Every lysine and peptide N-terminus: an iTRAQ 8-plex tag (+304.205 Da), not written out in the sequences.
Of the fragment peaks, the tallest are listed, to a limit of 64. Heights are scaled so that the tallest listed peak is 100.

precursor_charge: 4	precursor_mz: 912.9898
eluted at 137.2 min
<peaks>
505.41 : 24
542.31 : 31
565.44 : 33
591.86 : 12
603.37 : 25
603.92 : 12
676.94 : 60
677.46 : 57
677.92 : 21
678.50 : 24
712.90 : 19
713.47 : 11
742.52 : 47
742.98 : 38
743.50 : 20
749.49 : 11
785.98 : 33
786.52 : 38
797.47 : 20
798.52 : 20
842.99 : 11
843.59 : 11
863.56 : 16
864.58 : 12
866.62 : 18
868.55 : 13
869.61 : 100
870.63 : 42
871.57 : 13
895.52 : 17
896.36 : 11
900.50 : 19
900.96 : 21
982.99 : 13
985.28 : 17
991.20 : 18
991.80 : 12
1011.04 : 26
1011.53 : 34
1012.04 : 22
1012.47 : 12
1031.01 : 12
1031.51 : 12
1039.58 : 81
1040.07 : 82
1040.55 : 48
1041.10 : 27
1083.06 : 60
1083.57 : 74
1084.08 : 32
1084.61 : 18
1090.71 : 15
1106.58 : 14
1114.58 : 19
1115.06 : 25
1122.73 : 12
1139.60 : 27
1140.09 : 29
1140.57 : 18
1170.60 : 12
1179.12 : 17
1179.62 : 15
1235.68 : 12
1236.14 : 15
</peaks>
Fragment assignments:
m/z 869.61: b6
m/z 1039.58: y17²⁺
m/z 1083.06: y18²⁺
m/z 870.63: b6 13C
m/z 565.44: y2
m/z 1139.60: y19²⁺
m/z 1011.04: y16²⁺
m/z 505.41: b2
m/z 863.56: y5
m/z 1179.62: b21²⁺
m/z 1090.71: y7
m/z 1122.73: b9
m/z 842.99: b15²⁺
m/z 749.49: y4
Likeliest peptide: TVPPAVPGVTFLSGGQSEEEASINLNAINK isolated at M+1 (prob. 65%); TVPPAVPGVTFLSGGQSEEEASIN[Deamidated]LNAINK (prob. 10%); TVPPAVPGVTFLSGGQ[Deamidated]SEEEASINLNAINK (prob. 5%); TVPPAVPGVTFLSGGQSEEEASINLN[Deamidated]AINK (prob. 5%)
Measured neutral mass: 3647.930 Da (M+1 peak)

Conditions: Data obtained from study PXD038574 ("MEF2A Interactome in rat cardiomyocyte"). Biological source: Rattus norvegicus. Recorded for this sample: strain: Sprague Dawley; material: primary neonatal cardiomyocytes; treatment: anti-Flag immunoprecipitation; medium: DMEM/F12 with 10% fetal bovine serum; mixed conditions: 3 Flag-MEF2A transfected and 3 non-transfected control IPs. The digestion used trypsin. Acquisition: CID on Orbitrap Fusion. Fragment m/z values are accurate only to about 0.5.